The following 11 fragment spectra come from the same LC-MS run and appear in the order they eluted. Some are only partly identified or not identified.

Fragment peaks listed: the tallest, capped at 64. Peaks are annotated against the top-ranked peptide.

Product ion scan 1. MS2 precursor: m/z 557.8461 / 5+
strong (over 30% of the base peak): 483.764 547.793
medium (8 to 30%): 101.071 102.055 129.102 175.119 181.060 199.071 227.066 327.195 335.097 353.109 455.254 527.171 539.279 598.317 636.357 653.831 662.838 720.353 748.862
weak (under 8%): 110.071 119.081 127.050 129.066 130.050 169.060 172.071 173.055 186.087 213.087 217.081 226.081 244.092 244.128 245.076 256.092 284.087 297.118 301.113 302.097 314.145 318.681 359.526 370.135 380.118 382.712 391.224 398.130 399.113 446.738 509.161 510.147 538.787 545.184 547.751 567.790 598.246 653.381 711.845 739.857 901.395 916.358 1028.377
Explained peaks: y1 (175.119), y5 (653.381), y5++ (327.195), y6++ (391.224), y7++ (455.254), y8++ (483.764), y9++ (547.793), y10++ (598.317), y11++ (662.838), y12++ (720.353), y13++ (748.862), b2 (245.076), b3 (302.097), b5 (545.184), y5-NH3 (636.357), y5-NH3++ (318.681), y6-NH3++ (382.712), y7-NH3++ (446.738), y9-NH3++ (539.279), y11-H2O++ (653.831), y13-H2O++ (739.857), b2-H2O (227.066), b3-H2O (284.087), b4-H2O (398.130), b4-NH3 (399.113), b5-H2O (527.171), b9-H2O (1028.377), a1 (102.055), a2 (217.081), int GN (172.071), int DG (173.055), int QG (186.087), int NE-H2O (226.081), int NE (244.092), int DK (244.128), int GNE (301.113), int QGQ (314.145), Q immonium (101.071)
Best hit: EDGNEEDKENQGDETQGQQPPQRR at M+1
Probability: 85%
Other candidates: other (confidence 15%)
Modifications: none
Observed mass: 2784.194 Da (M+1 peak)
Residues the ladder does not order: E1-D2, N4-E5, E6-Q11, P20-R23

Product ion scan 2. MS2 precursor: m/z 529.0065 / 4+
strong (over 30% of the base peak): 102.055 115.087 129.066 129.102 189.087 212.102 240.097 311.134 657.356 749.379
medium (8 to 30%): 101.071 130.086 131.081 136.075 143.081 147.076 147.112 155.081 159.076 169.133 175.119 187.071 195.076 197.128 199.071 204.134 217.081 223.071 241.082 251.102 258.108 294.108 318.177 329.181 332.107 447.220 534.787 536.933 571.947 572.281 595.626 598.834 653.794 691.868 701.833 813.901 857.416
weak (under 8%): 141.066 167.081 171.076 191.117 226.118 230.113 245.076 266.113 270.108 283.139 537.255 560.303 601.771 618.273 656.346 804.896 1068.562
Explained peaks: y1 (147.112), y2 (204.134), y3 (318.177), y4 (447.220), y5 (560.303), y6 (657.356), y6++ (329.181), y10 (1068.562), y10++ (534.787), y11++ (598.834), y12++ (656.346), y13++ (691.868), y14++ (749.379), y15++ (813.901), y16++ (857.416), y16+++ (571.947), y17+++ (595.626), b2 (258.108), y1-H2O (129.102), y1-NH3 (130.086), y15-H2O++ (804.896), b2-H2O (240.097), b2-NH3 (241.082), b3-H2O (311.134), a1 (102.055), a2 (230.113), int AA-CO (115.087), int AS-CO (131.081), int AS-H2O (141.066), int AA (143.081), int GP (155.081), int AS (159.076), int DA (187.071), int SE-CO (189.087), int SE-H2O (199.071), int SE (217.081), int ED (245.076), int SED (332.107), Q immonium (101.071), y16+++ M+1 (572.281)
Best hit: EQAASEDADKGPKEPLENGK
Probability: 99%
Modifications: none
Observed mass: 2111.997 Da
Residues the ladder does not order: E1-Q2, G11-E14

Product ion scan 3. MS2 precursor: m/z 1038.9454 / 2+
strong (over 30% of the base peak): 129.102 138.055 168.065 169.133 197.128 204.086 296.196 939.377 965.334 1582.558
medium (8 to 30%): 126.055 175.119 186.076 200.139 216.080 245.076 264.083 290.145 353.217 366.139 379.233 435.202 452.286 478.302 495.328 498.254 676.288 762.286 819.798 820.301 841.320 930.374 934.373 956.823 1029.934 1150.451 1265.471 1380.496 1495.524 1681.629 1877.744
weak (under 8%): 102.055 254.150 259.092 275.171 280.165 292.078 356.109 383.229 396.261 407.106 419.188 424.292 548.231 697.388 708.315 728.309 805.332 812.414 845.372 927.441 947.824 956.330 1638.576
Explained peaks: y1 (175.119), y2 (290.145), y3 (419.188), y4 (548.231), y5 (676.288), y6 (805.332), y7 (934.373), y9 (1150.451), y10 (1265.471), y11 (1380.496), y12 (1495.524), y13 (1582.558), y14 (1681.629), y14++ (841.320), y16 (1877.744), y16++ (939.377), b2 (200.139), b4 (396.261), b5 (495.328), b7 (697.388), b8 (812.414), b9 (927.441), y16-H2O++ (930.374), b3-NH3 (280.165), b4-NH3 (379.233), b5-NH3 (478.302), p-H2O++ (1029.934), int PVV (296.196), int PVVS (383.229), int KPVV (424.292), int PVVSD (498.254), E immonium (102.055)
Best hit: AKPVVSDDDSEEEQEEDR
Probability: 99%
Modifications: none
Observed mass: 2075.876 Da
Residues the ladder does not order: A1-K2, P3-V4, S10-E11

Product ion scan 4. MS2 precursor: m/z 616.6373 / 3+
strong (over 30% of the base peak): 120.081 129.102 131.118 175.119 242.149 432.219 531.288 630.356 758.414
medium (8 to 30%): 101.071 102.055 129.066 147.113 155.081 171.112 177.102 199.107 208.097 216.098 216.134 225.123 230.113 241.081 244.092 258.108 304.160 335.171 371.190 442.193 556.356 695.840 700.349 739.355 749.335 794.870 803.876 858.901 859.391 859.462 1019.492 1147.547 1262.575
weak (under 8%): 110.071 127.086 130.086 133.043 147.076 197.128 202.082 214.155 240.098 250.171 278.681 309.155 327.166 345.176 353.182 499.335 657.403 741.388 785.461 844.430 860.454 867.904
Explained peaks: y1 (175.119), y2 (304.160), y3 (432.219), y4 (531.288), y5 (630.356), y6 (758.414), y7 (859.462), y8 (1019.492), y9 (1147.547), y10 (1262.575), y11++ (695.840), y12++ (739.355), y13++ (803.876), y14++ (867.904), b2 (242.149), b3 (371.190), y6-NH3 (741.388), y13-H2O++ (794.870), y14-H2O++ (858.901), y14-NH3++ (859.391), b2-NH3 (225.123), b3-H2O (353.182), a2 (214.155), int N[Deamidated]Q-CO (216.098), int SK (216.134), int TQ (230.113), int QE-H2O (240.098), int N[Deamidated]Q (244.092), int QE (258.108), int ESK-H2O (327.166), int ESK (345.176), Q immonium (101.071), E immonium (102.055), C(cam) immonium (133.043)
Best hit: IQESKN[Deamidated]QC[Carbamidomethyl]TQVVQER
Probability: 80%
Other candidates: IQESKNQ[Deamidated]C[Carbamidomethyl]TQVVQER (confidence 20%)
Too few site-determining ions to place the modification firmly.
Observed mass: 1846.890 Da

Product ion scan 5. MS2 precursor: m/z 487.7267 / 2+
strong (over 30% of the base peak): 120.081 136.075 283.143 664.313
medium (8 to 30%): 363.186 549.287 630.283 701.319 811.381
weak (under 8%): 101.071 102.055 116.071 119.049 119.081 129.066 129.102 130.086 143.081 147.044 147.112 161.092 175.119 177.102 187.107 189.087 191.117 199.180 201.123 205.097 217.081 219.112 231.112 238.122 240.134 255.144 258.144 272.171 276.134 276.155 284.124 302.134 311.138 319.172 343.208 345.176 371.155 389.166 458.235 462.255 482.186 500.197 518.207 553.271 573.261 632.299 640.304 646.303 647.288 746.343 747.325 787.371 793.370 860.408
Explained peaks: y1 (147.112), y2 (276.155), y3 (363.186), y4 (462.255), y5 (549.287), y6 (664.313), y7 (811.381), b2 (311.138), y1-H2O (129.102), y1-NH3 (130.086), y2-H2O (258.144), y3-H2O (345.176), y6-H2O (646.303), y6-NH3 (647.288), y7-H2O (793.370), a2 (283.143), int SV (187.107), int SE-CO (189.087), int SE (217.081), int N[Deamidated]SV-H2O (284.124), int N[Deamidated]SV (302.134), int N[Deamidated]SVS (389.166), E immonium (102.055), F immonium (120.081), Y immonium (136.075)
Best hit: YFN[Deamidated]SVSEK
Probability: 99%
Modifications: deamidation on N3
Observed mass: 973.439 Da
Residues the ladder does not order: none

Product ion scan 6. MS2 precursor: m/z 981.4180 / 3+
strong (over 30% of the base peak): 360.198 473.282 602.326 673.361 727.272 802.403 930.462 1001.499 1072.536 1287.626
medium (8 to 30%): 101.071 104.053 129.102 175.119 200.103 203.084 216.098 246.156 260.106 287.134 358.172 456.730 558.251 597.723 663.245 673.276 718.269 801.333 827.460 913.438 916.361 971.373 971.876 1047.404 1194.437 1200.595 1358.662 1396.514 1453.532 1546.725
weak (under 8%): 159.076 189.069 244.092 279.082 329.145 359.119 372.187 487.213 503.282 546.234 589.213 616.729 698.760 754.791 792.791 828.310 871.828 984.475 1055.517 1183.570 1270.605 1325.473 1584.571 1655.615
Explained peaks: y1 (175.119), y2 (246.156), y3 (360.198), y4 (473.282), y5 (602.326), y6 (673.361), y7 (802.403), y8 (930.462), y9 (1001.499), y10 (1072.536), y11 (1200.595), y12 (1287.626), y13 (1358.662), y15 (1546.725), b3 (372.187), b4 (487.213), b5 (558.251), b6 (673.276), b7 (801.333), b8 (916.361), b9 (1047.404), b10 (1194.437), b10++ (597.723), b11 (1325.473), b11++ (663.245), b12 (1396.514), b12++ (698.760), b13 (1453.532), b13++ (727.272), b14 (1584.571), b14++ (792.791), b15 (1655.615), b15++ (828.310), b16++ (871.828), b18++ (971.373), y8-NH3 (913.438), y8-H2O++ (456.730), y9-NH3 (984.475), y10-NH3 (1055.517), y11-NH3 (1183.570), y12-NH3 (1270.605), b10-NH3++ (589.213), b13-H2O++ (718.269), int AS (159.076), int GM (189.069), int QA (200.103), int MA (203.084), int SQ (216.098), int QD (244.092), int MAG (260.106), int MM[Oxidation] (279.082), int ASQ (287.134), int AQE (329.145), int ASQA (358.172), int QDD (359.119), Q immonium (101.071), M immonium (104.053), b18++ M+1 (971.876)
Best hit: KQDDADQDMM[Oxidation]MAGMASQAAQEAEINAR
Probability: 95%
Modifications: oxidation on M10
Observed mass: 2941.232 Da
Residues the ladder does not order: K1-D3

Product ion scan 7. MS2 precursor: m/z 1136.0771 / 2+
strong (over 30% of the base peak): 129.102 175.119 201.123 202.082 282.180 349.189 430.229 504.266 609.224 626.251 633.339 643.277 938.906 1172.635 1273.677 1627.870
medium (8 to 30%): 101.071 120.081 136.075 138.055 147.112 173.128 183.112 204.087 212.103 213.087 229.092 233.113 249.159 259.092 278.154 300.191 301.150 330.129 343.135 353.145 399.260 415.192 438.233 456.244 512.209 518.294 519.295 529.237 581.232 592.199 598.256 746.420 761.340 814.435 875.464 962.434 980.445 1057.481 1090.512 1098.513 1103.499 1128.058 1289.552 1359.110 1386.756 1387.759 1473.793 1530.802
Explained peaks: y1 (147.112), y2 (278.154), y3 (349.189), y5 (519.295), y6 (633.339), y7 (746.420), y8 (875.464), y11 (1172.635), y12 (1273.677), y13 (1386.756), y14 (1473.793), y15 (1530.802), y16 (1627.870), y16++ (814.435), b2 (202.082), b3 (301.150), b4 (415.192), b5 (529.237), b6 (643.277), b11 (1098.513), y1-H2O (129.102), b5-NH3 (512.209), b6-NH3 (626.251), b10-NH3 (980.445), int SI-CO (173.128), int SI-H2O (183.112), int SI (201.123), int NP (212.103), int NN (229.092), int NNN (343.135), int VELN (456.244), y13 M+1 (1387.759)
Best hit: SNVNNNPGSITPTVELNGLAMK at M+1
Probability: 90%
Modifications: none
Observed mass: 2270.140 Da (M+1 peak)
Residues the ladder does not order: S1-N2, P12-V14, G18-L19

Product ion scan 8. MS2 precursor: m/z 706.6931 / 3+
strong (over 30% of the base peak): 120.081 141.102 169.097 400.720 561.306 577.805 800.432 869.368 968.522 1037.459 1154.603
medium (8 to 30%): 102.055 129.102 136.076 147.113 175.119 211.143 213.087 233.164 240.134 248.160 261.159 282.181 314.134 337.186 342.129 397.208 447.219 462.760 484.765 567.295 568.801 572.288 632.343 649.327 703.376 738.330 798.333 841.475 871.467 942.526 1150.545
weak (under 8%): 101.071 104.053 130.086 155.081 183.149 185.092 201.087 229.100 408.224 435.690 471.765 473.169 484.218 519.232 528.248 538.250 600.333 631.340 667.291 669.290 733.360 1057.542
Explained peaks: y1 (147.113), y5 (561.306), y6 (632.343), y7 (703.376), y8 (800.432), y8++ (400.720), y9 (871.467), y10 (968.522), y10++ (484.765), b2 (229.100), b4 (473.169), b6 (669.290), b7 (798.333), b8 (869.368), b10 (1037.459), b11 (1150.545), y1-H2O (129.102), y1-NH3 (130.086), int AP-CO (141.102), int AP (169.097), int LP-CO (183.149), int PD-CO (185.092), int EA (201.087), int LP (211.143), int PD (213.087), int APA (240.134), int PAL (282.181), int PAPA (337.186), int PDE (342.129), int PVEA (397.208), int PAPAA (408.224), int PDEPV (538.250), int PAAPMV (567.295), int PDEPVE (667.291), E immonium (102.055), M immonium (104.053)
Best hit: MPDEPVEAPALPAPAAPMVSK
Probability: 99%
Modifications: none
Observed mass: 2117.057 Da
Residues the ladder does not order: M1-P2, D3-E4, P5-V6, P9-A10, P17-S20

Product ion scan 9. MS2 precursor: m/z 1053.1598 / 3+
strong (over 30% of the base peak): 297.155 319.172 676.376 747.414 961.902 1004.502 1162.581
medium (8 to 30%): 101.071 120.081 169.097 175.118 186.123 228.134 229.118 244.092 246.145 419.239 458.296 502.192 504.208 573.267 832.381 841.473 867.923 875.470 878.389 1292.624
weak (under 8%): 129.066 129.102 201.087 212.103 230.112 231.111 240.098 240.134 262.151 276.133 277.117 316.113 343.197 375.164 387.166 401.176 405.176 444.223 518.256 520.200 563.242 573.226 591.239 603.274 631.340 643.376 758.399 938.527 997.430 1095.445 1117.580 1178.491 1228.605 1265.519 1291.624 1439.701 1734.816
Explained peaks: y1 (175.118), y2 (262.151), y3 (319.172), y6 (676.376), y7 (747.414), y8 (875.470), y11 (1162.581), y12 (1291.624), y16++ (867.923), b2 (277.117), b3 (405.176), b4 (520.200), b5 (591.239), b3-H2O (387.166), b4-H2O (502.192), b5-H2O (573.226), a5 (563.242), int GA (129.066), int AP (169.097), int TGA-H2O (212.103), int EV (229.118), int TGA (230.112), int APA (240.134), int QD (244.092), int FQ (276.133), int PAQ (297.155), int PYN (375.164), int PAQF (444.223), int PYNE (504.208), int PAQFE (573.267), int PYNEV (603.274), Q immonium (101.071), F immonium (120.081), y12 M+1 (1292.624)
Best hit: EFQDAPYNEVTGAPAQFEGTEQAPFLGSR at M+1
Probability: 90%
Modifications: none
Observed mass: 3156.458 Da (M+1 peak)
Residues the ladder does not order: E1-F2, P6-A13, P14-F17, G19-E21, P24-L26

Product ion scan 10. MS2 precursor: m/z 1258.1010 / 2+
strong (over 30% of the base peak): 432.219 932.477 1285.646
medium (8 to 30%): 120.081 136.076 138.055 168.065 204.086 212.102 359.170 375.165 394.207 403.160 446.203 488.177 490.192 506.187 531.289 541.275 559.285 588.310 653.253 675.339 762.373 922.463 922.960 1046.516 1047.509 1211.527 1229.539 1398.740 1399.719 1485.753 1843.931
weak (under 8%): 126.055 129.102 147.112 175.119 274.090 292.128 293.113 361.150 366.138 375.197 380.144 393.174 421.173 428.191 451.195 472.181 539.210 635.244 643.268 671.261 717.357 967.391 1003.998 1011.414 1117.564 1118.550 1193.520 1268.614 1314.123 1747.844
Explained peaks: y1 (147.112), y5 (375.197), y6 (432.219), y7 (531.289), y8 (588.310), y9 (675.339), y10 (762.373), y12 (932.477), y13 (1046.516), y14 (1117.564), y14++ (559.285), y16 (1285.646), y17 (1398.740), y18 (1485.753), y21 (1843.931), y21++ (922.463), y22++ (1003.998), y23++ (1047.509), b4 (421.173), b6 (671.261), b11 (1229.539), y1-H2O (129.102), y16-NH3 (1268.614), b4-H2O (403.160), b5-H2O (490.192), b6-H2O (653.253), b9-H2O (1011.414), b11-H2O (1211.527), a4 (393.174), a6 (643.268), int PN (212.102), int SGF (292.128), int PNF (359.170), int YPN (375.165), int PNFS (446.203), F immonium (120.081), Y immonium (136.076), y21++ M+1 (922.960)
Best hit: ESGFSYPNFSLPAANGLSSGVGGGGGK at M+1
Probability: 90%
Modifications: none
Observed mass: 2514.187 Da (M+1 peak)
Residues the ladder does not order: E1-F4, P7-F9, P12-A13, G16-L17

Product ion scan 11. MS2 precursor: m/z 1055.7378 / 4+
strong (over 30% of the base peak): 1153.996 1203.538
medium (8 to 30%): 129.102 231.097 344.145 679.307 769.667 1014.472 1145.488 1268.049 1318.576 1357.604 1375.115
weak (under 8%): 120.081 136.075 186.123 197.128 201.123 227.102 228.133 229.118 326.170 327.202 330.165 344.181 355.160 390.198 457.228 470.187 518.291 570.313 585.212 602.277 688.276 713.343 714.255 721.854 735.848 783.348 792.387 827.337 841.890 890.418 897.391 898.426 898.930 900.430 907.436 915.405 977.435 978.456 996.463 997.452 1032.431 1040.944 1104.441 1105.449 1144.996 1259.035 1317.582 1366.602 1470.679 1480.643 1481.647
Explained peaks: y3 (390.198), y4 (518.291), y7 (890.418), y8 (977.435), y10 (1203.538), y10++ (602.277), y11 (1317.582), y12 (1480.643), y17++ (1040.944), y19++ (1153.996), y19+++ (769.667), y21++ (1268.049), y22++ (1318.576), y23++ (1375.115), b6 (688.276), b8 (915.405), b9 (1014.472), b12 (1357.604), b12++ (679.307), b13 (1470.679), b13++ (735.848), b14++ (792.387), b16++ (907.436), y1-H2O (129.102), y17-NH3++ (1032.431), y19-H2O++ (1144.996), y19-NH3++ (1145.488), y21-H2O++ (1259.035), y23-NH3++ (1366.602), b7-H2O (783.348), b8-H2O (897.391), b9-H2O (996.463), b9-NH3 (997.452), b16-H2O++ (898.426), b16-NH3++ (898.930), a2 (231.097), int VP (197.128), int LD-CO (201.123), int PE (227.102), int LN (228.133), int LD (229.118), int EVP (326.170), int LNV (327.202), int TEV (330.165), int LDD (344.145), int LTE (344.181), int PEQ (355.160), int LDDI (457.228), int PEQD (470.187), int PEQDD (585.212), int PEQDDE (714.255), Y immonium (136.075), y12 M+1 (1481.647)
Best hit: EEKDGELNVLDDILTEVPEQDDELYNPESEQDKNEK at M+1
Probability: 90%
Modifications: none
Observed mass: 4218.922 Da (M+1 peak)
Residues the ladder does not order: E1-E6, L7-N8, L10-D12, P18-E19, Q20-L24, P27-E28, E30-D32, N34-K36

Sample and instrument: The sample under study is from Homo sapiens. Cell proteome digests analysed on a Q Exactive Plus, either as one unfractionated run or after strong cation exchange (SCX) peptide fractionation. Proteins were cut into peptides with trypsin. Peptides were fragmented with HCD.